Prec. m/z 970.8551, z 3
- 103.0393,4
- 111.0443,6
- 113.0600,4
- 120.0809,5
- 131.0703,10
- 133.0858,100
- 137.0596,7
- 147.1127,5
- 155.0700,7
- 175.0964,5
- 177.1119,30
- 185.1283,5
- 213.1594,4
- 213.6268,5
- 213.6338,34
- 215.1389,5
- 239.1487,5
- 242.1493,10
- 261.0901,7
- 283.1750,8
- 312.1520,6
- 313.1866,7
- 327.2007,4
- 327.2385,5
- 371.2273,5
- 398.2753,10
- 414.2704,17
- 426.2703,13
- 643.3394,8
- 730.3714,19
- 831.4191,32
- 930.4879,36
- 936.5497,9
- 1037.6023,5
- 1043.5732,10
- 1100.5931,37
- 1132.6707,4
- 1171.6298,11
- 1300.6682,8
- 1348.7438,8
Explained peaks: 147.1127 is y1, 414.2704 is y4, 643.3394 is y6, 730.3714 is y7, 831.4191 is y8, 930.4879 is y9, 1043.5732 is y10, 1100.5931 is y11, 1171.6298 is y12, 1300.6682 is y13, 185.1283 is b2, 242.1493 is b3, 426.2703 is b5, 936.5497 is b10, 1037.6023 is b11, 1132.6707 is b12-H2O, 1348.7438 is b14-H2O, 398.2753 is a5, 213.1594 is internal-IV, 215.1389 is internal-TL, 261.0901 is internal-ME, 313.1866 is internal-AGLA, 371.2273 is internal-GIVT
Leading candidate: LAGLAPNTVVTLESLMEAGIVTSNDGPLK (99%)
Modified residues: none
Theoretical neutral mass: 2909.5420 Da
Matched intensity: 53%
Cleavages seen: 15 of 28
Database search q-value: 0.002
From protein: Large ribosomal subunit protein uL15 (rplO, P73303)
Protein's organism: Synechocystis sp.
Measured neutral mass: 2909.543 Da

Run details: Material from Synechocystis sp. PCC 6803 was analysed. The protein sample was treated with trypsin for digestion. Spectra were acquired on Q Exactive HF. Multiply charged fragments may be listed at their singly charged m/z, since the data were charge-deconvoluted.